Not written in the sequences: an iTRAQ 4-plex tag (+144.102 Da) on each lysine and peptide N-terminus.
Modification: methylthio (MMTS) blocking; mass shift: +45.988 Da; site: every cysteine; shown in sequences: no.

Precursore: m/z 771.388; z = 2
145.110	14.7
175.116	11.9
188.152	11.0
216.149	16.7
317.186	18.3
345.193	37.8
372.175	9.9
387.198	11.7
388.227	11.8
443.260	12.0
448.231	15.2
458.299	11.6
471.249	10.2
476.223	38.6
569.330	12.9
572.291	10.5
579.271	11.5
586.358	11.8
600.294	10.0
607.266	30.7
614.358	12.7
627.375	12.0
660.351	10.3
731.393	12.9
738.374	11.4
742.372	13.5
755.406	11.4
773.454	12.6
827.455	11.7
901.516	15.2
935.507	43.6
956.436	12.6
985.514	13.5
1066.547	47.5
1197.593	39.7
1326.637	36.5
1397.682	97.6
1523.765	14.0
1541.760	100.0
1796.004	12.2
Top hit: AEMMYWQGILR 0.99
Chemical formula: C67[13C]3H108N17[15N]O17S2
Matched intensity: 57%
Bond coverage: 6 of 10
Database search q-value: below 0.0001
Order taken from the database: Y5-W6, Q7-L10
Assigned peaks: y(1) 175.116, y(5) 586.358, y(7) 935.507, y(8) 1066.547, y(9) 1197.593, y(10) 1326.637, b(1) 216.149, b(2) 345.193, b(3) 476.223, b(4) 607.266, y(5)-NH3 569.330, y(6)-NH3 755.406, a(1) 188.152, a(3) 448.231, a(4) 579.271, precursor 1541.760, tag ion 145.110

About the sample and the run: The sample originates from Acidithiobacillus ferrooxidans ATCC 53993. Sample conditions: strain: ATCC 53993; material: cells; itraq mix: control (114), adapted to 100 mM CdSO4 (115), 60 min shock in 75 mM CdSO4 (116). Protease used: trypsin. Recorded on TripleTOF 5600.